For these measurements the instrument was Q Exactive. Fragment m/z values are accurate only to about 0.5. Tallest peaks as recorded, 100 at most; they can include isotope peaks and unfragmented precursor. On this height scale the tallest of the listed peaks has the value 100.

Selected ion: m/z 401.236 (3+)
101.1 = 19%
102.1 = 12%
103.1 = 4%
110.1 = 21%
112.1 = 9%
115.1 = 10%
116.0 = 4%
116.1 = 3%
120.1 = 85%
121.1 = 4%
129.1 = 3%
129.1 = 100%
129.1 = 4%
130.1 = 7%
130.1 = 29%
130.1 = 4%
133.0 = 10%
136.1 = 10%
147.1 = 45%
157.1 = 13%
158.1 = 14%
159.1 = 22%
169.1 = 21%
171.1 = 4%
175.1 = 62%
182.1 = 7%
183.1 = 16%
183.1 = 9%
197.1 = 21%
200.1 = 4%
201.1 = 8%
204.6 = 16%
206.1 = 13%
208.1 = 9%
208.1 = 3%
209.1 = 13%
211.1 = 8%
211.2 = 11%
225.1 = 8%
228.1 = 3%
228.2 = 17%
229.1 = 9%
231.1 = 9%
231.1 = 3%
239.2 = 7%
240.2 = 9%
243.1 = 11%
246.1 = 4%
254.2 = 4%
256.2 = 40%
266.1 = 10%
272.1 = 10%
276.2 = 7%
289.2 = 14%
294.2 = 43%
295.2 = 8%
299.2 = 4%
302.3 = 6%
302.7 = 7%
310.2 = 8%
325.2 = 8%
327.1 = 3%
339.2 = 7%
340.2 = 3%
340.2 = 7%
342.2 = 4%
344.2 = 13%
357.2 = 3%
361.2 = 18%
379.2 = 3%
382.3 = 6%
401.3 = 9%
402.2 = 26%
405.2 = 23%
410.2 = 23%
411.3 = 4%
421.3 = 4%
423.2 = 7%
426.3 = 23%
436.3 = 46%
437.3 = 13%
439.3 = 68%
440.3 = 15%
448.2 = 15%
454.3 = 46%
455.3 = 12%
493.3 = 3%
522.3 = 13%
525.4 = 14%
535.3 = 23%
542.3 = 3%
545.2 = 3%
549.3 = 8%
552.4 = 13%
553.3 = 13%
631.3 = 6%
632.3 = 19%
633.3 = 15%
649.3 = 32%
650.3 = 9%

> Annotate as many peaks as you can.
129.1 is a1, 175.1 is y1, 436.3 is y3, 454.3 is b4, 649.3 is y5, 535.3 is y4, 158.1 is y1-NH3, 157.1 is y1-H2O, 455.3 is b4 M+1, 650.3 is y5 M+1

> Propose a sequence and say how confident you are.
* RLALVNVNM(+15.99)R: fairly confident

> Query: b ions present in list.
b4.

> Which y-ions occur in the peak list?
y1, y3, y4 and y5.

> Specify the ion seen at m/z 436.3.
The peak at m/z 436.3 belongs to y3, i.e. the last 3 residues (NMR), charge 1+.